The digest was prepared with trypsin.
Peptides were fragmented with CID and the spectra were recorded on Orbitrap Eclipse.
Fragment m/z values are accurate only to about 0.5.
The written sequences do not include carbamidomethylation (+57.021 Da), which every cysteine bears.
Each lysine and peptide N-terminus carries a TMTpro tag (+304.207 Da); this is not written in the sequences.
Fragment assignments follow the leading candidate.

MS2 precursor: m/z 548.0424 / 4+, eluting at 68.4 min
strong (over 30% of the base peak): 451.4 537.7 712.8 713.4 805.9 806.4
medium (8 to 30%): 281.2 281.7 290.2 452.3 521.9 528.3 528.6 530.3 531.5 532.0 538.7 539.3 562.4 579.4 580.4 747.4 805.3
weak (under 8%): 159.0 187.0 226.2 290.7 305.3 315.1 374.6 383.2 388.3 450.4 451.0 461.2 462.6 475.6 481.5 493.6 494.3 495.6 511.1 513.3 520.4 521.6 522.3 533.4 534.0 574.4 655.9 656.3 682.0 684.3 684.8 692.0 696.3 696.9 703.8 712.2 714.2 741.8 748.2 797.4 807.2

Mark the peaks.
mz,ion
451.4,y1 +K
579.4,y2 +Q
290.2,y2^2
747.4,b4
534.0,b6^2 +YR
712.8,b10^2
805.9,b11^2 +W
562.4,y7^2 or y2-17
159.0,W immonium
452.3,y1+i

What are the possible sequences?
1) VLDDYREDGGWQK (confidence 0.99)